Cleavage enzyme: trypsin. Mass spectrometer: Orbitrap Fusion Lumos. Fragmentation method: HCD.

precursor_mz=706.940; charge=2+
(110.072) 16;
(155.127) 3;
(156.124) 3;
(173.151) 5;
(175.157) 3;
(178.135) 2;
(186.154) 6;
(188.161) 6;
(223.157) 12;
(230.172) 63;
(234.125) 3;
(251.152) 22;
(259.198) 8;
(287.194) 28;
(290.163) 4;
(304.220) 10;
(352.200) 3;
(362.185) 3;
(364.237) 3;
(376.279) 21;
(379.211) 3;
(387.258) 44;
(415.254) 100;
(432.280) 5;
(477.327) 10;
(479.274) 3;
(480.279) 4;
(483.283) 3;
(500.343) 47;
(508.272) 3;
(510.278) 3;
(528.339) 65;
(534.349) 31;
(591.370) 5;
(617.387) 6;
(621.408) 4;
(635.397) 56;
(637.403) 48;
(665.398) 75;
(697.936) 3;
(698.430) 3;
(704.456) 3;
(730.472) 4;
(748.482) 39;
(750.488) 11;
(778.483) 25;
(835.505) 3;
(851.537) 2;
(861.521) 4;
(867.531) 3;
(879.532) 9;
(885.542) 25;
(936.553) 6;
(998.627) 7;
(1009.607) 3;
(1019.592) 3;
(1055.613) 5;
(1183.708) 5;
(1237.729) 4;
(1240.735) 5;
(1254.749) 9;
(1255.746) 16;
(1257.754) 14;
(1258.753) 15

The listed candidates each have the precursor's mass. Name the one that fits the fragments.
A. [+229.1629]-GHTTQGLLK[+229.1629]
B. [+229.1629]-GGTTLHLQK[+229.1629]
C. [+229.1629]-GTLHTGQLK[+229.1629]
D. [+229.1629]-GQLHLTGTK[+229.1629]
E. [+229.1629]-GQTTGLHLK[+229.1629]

Answer: D, [+229.1629]-GQLHLTGTK[+229.1629].

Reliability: confident
Peak annotations: 110.072: immonium H | 223.157: int LH-28 | 230.172: cleaved tag | 251.152: int LH | 259.198: a1 | 287.194: b1 | 352.200: int HLT | 364.237: int LHL | 376.279: y1 | 379.211: int QLH | 387.258: a2 | 415.254: b2 | 477.327: y2 | 500.343: a3 | 528.339: b3 | 534.349: y3 | 617.387: y4-18 | 635.397: y4 | 637.403: a4 | 665.398: b4 | 697.936: p-18^2 | 698.430: p-17^2 | 730.472: y5-18 | 748.482: y5 | 750.488: a5 | 778.483: b5 | 851.537: a6 | 861.521: b6-18 | 867.531: y6-18 | 879.532: b6 | 885.542: y6 | 936.553: b7 | 998.627: y7 | 1019.592: b8-18